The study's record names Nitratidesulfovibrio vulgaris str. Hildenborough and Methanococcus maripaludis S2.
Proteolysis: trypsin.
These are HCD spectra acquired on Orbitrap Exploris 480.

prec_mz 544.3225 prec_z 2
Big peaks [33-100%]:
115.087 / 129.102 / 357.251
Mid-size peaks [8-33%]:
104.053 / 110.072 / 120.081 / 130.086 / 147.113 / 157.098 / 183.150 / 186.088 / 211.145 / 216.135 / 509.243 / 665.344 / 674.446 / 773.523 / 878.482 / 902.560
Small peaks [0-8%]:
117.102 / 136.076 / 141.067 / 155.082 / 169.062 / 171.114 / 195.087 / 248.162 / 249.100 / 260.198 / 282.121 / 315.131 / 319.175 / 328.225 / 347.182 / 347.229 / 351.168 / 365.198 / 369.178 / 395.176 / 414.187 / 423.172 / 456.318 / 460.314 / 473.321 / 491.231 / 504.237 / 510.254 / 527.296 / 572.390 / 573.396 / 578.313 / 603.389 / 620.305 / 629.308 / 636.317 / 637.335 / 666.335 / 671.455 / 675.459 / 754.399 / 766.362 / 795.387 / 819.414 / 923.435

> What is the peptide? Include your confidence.
ANEVTIIVTK
Chance of being right: 0.99
Close rivals: nothing close

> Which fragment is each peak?
147.11 → y1
248.16 → y2
347.23 → y3
460.31 → y4
573.40 → y5
674.45 → y6
902.56 → y8
186.09 → b2
315.13 → b3
129.10 → y1-H2O
130.09 → y1-NH3
169.06 → b2-NH3

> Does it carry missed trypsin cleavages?
Missed sites: 0.